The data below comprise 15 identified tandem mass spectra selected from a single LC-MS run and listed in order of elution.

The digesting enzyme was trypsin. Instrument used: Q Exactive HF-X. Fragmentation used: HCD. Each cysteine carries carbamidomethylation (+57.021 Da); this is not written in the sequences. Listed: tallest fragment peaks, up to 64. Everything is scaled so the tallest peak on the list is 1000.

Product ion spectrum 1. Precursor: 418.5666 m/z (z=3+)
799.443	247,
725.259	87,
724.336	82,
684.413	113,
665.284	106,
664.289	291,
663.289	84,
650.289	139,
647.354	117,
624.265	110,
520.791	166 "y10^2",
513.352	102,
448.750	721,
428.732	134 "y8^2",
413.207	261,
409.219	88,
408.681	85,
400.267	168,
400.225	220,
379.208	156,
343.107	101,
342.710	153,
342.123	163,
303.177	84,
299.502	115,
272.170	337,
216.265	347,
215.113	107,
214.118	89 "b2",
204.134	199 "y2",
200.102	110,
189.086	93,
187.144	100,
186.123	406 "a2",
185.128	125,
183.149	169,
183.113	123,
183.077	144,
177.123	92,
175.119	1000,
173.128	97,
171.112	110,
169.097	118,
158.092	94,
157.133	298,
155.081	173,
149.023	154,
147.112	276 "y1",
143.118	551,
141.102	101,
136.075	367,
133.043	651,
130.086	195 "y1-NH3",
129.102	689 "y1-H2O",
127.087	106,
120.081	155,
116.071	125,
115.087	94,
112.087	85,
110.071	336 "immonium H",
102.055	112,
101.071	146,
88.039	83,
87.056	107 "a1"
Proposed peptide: NVALAGHLHHGK
Conf.: high

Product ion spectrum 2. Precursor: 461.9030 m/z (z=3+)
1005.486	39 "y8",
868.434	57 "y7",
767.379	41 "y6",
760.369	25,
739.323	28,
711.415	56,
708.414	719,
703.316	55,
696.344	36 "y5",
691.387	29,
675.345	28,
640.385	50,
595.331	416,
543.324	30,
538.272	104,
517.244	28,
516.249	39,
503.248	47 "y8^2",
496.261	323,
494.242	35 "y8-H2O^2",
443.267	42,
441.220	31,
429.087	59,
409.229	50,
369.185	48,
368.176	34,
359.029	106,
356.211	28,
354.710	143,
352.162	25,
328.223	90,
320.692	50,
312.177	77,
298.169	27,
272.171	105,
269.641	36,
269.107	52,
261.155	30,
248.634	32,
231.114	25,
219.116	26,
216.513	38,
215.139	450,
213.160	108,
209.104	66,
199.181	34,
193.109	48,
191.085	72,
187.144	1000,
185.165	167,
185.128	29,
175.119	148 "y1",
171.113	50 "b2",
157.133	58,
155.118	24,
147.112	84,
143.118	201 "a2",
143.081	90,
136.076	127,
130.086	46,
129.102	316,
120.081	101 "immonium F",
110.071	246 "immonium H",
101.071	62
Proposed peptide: AVAHHTACTFIR
Conf.: high

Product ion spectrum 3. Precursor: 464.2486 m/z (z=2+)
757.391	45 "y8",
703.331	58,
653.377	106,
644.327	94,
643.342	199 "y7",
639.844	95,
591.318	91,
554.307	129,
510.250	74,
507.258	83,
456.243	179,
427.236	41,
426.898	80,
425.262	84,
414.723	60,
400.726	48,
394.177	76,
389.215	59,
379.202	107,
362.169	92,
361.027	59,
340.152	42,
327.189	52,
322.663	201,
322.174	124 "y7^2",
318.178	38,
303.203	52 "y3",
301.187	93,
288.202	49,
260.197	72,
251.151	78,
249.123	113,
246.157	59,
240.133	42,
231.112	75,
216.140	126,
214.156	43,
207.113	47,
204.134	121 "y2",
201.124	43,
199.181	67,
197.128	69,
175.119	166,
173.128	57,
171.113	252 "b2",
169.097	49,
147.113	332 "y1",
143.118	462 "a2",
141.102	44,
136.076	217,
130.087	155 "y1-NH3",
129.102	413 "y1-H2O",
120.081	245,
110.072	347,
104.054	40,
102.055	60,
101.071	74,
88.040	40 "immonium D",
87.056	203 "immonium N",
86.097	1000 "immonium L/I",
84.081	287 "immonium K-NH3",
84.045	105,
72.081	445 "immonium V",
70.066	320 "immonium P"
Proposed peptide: GLNPGDAVGK
Conf.: very high

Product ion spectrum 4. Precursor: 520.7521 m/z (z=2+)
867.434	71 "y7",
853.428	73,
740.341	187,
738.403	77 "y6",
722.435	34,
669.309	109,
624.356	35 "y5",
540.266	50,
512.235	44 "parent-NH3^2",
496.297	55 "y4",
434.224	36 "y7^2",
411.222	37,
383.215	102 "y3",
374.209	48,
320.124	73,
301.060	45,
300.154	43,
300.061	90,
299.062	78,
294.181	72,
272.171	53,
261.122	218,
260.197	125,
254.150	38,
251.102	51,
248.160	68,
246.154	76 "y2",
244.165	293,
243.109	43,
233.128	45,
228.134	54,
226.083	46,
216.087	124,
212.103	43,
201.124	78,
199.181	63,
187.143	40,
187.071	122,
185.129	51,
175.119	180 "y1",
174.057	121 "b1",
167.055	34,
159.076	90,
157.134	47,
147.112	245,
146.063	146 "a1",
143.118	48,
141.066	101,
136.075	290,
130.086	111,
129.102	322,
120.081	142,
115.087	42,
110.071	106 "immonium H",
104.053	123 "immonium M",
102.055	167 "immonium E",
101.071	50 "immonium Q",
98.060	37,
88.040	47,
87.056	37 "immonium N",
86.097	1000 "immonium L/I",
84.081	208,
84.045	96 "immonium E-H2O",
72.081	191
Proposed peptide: (ac)-MENQLHAR
Conf.: very high
Likely interfering peptide: ADLAEEYTK (2+), giving y1 147.112, b2 187.071, y2 248.160, b3 300.154, y3 411.222, y4 540.266, y5 669.309, y6 740.341, y7 853.428

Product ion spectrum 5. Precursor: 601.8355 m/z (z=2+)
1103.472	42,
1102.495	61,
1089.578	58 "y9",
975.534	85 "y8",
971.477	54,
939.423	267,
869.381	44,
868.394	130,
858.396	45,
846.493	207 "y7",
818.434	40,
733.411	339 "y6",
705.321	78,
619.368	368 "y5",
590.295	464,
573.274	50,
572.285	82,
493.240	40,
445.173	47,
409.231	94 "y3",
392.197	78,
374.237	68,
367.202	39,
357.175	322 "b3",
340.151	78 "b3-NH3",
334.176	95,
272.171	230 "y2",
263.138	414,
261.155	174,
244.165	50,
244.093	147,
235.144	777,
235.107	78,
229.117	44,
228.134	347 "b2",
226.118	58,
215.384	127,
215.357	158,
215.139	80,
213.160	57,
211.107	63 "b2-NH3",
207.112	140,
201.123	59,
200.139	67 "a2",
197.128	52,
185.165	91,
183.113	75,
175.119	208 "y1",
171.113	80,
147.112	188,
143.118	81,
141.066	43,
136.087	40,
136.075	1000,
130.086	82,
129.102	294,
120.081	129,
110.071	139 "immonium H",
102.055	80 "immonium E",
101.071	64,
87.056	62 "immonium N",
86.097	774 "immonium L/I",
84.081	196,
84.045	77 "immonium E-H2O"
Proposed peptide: INEINPIHPR
Conf.: very high

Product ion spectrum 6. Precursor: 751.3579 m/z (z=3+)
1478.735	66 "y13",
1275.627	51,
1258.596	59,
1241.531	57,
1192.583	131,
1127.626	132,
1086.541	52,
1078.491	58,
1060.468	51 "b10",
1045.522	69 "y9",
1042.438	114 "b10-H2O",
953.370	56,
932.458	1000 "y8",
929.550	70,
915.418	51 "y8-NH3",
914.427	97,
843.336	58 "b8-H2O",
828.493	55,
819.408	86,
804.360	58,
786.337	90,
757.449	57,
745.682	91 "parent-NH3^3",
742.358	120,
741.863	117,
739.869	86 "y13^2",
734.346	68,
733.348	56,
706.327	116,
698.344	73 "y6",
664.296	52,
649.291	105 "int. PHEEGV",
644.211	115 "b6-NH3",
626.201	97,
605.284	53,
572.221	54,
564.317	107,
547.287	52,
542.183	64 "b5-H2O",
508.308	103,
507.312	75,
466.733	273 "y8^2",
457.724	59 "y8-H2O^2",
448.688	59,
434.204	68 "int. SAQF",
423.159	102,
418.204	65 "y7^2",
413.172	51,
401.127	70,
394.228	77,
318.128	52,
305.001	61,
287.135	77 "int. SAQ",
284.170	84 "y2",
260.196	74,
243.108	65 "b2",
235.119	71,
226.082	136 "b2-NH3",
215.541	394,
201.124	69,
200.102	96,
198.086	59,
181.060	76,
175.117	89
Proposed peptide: QNSDDTLSAQFIPHEEGVHK
Conf.: high

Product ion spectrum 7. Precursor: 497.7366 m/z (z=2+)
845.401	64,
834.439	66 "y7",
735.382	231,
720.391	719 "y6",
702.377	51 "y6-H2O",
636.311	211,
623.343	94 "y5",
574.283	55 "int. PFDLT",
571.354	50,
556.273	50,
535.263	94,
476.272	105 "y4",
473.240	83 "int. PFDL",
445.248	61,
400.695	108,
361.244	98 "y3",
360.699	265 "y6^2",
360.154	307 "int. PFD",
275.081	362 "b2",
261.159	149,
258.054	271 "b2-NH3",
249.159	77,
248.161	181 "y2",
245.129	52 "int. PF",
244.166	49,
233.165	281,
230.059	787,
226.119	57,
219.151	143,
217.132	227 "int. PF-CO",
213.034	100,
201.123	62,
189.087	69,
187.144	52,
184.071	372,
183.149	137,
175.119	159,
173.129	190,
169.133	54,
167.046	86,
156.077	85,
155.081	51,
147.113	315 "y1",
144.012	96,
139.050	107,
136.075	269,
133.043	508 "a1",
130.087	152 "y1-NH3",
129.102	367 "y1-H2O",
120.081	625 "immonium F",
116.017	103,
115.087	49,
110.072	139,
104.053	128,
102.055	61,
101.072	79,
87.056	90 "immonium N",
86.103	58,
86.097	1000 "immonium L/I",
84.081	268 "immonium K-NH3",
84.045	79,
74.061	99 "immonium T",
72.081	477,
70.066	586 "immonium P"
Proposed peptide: CNPFDLTK
Conf.: very high

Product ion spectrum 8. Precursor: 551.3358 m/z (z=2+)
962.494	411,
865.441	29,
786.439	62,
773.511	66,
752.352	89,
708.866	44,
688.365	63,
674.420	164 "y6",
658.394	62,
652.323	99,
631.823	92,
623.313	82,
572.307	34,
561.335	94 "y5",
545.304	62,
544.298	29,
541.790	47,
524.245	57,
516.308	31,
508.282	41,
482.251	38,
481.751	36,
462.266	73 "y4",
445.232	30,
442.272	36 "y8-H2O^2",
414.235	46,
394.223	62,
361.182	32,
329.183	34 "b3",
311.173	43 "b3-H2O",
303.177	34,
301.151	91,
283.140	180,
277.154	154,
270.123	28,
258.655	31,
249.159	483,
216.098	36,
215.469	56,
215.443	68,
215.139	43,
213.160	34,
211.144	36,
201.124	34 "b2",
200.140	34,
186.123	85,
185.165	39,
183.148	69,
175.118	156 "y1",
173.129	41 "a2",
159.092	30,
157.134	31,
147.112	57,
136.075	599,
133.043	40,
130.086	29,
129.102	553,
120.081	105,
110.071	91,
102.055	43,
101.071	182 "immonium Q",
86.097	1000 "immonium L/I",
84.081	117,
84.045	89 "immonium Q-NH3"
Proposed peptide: LSQVLVSSLR
Conf.: very high

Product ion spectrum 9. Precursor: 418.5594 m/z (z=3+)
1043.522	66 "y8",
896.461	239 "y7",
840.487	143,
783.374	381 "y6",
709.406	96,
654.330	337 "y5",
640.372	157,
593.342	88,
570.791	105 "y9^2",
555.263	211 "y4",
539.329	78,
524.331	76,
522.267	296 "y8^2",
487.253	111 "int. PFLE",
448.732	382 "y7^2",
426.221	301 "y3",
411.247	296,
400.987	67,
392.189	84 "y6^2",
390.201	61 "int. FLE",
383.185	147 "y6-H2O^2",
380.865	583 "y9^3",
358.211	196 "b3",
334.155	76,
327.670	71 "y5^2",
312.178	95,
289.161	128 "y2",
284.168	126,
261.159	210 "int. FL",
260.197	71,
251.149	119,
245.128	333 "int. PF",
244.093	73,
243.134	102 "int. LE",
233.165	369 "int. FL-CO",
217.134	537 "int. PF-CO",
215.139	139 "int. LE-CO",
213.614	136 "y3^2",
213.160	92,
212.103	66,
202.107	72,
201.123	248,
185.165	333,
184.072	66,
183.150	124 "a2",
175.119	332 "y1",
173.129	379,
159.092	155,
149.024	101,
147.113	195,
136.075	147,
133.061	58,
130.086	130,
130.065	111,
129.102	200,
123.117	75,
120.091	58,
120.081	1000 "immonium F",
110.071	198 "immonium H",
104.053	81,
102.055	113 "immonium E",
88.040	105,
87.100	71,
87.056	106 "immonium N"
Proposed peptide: LPFLEVEHNR
Conf.: very high

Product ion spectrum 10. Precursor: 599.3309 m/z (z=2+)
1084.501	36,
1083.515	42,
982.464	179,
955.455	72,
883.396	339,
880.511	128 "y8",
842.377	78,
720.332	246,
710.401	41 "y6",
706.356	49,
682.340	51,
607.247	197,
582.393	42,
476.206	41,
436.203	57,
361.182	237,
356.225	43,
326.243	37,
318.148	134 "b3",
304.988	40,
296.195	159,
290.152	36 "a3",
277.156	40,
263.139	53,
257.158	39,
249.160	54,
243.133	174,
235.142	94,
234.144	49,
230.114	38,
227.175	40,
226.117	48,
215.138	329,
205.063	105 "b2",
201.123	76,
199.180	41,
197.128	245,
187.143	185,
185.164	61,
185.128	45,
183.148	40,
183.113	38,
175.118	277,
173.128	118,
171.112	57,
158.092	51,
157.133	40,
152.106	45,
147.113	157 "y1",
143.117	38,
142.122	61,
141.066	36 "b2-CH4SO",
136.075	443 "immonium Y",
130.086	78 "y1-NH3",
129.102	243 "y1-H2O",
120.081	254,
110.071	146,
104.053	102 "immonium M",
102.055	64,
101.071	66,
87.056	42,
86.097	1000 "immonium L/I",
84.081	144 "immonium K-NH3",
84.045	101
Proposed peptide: M(ox)GIAVVSYTLK
Conf.: high

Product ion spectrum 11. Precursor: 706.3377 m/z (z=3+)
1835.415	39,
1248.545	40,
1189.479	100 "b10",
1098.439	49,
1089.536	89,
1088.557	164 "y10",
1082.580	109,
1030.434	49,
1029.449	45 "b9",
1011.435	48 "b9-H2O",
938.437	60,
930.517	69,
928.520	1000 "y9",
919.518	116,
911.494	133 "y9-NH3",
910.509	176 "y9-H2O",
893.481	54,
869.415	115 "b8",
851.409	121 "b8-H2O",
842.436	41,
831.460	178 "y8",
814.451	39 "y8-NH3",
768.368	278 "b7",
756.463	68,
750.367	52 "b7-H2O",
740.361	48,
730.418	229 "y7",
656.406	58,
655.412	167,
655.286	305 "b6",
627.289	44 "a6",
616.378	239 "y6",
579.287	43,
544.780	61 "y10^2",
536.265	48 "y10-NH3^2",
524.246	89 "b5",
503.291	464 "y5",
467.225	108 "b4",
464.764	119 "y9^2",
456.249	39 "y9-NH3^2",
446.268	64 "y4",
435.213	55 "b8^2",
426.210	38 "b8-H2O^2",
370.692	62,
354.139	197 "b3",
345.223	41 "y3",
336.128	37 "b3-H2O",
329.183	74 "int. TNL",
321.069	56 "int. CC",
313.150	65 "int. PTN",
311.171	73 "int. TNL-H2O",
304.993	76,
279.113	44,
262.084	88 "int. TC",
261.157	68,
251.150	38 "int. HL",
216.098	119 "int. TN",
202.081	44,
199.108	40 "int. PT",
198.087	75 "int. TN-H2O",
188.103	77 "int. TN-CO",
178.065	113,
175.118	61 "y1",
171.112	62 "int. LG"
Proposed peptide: TDHLGMITCCPTNLGTGLR
Conf.: very high

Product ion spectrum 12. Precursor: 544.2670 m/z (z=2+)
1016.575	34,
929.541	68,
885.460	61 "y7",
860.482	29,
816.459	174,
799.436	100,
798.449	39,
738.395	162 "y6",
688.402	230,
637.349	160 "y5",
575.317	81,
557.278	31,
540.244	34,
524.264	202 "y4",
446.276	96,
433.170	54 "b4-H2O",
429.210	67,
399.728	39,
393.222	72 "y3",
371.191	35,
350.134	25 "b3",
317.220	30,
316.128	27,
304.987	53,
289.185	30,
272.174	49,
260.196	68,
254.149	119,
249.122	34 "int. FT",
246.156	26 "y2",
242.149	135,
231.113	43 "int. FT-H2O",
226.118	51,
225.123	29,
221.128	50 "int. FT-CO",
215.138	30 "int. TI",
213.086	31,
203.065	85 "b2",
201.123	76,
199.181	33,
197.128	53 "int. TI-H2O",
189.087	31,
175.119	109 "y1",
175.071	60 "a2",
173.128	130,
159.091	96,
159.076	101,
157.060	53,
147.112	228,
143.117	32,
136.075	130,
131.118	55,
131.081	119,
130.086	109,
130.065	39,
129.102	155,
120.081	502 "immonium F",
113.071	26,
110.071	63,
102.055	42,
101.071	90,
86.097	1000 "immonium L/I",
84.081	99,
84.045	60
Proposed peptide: SDFTIMFAR
Conf.: very high

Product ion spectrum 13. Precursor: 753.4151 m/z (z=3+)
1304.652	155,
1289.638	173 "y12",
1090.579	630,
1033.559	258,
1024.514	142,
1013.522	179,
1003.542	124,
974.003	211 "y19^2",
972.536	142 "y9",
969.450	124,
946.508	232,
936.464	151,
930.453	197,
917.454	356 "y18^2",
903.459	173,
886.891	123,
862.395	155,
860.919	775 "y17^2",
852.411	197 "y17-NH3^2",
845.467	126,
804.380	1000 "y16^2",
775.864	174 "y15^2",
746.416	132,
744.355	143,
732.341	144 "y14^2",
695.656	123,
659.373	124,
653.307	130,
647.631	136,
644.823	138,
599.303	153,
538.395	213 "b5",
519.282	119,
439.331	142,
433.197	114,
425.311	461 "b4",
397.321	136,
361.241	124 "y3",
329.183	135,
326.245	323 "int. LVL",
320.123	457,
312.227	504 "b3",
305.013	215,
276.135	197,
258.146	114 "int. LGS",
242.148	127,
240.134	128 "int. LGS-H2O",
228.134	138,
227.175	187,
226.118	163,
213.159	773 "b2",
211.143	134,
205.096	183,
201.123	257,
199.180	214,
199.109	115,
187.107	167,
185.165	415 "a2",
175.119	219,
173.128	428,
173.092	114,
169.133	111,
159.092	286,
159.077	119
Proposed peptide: VLVLILGSSSSDDVRGPSDTIK
Conf.: high

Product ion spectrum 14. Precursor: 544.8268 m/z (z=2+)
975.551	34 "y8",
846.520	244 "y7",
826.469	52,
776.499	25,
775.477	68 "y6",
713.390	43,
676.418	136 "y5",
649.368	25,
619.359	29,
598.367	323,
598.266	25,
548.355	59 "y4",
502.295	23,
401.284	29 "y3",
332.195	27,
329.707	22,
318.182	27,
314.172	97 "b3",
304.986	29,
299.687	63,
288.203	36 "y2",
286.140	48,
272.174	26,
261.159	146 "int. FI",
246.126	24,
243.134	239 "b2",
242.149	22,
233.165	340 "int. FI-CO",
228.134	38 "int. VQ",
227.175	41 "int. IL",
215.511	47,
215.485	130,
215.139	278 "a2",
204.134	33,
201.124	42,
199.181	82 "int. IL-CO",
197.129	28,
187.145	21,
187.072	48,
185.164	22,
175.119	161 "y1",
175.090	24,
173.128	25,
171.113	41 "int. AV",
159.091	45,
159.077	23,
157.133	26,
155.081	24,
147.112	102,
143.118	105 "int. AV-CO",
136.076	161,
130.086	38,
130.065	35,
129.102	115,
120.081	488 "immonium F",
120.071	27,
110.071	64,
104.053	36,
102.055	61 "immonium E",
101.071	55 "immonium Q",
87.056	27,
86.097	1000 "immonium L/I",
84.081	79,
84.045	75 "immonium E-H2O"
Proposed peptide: LEAVQFILR
Conf.: very high

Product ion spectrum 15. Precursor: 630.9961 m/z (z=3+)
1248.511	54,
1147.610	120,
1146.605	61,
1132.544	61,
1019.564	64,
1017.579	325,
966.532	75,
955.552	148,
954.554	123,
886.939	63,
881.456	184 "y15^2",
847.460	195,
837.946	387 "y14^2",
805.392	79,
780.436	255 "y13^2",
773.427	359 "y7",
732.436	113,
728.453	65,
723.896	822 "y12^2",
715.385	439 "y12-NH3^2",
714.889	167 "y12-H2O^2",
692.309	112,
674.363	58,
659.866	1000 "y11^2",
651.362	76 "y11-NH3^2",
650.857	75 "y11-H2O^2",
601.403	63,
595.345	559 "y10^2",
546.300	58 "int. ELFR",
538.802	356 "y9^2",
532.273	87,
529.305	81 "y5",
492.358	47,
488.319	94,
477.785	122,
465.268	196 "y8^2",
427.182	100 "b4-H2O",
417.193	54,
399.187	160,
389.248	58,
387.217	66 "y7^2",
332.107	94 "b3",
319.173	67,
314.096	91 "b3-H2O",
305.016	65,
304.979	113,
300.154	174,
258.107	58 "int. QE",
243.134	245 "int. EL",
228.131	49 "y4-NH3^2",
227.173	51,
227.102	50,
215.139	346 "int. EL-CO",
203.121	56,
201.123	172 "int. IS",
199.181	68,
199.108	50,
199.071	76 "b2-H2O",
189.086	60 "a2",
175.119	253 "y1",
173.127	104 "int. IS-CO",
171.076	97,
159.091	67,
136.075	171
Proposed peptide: ESDLQELFRPFGPISR
Conf.: very high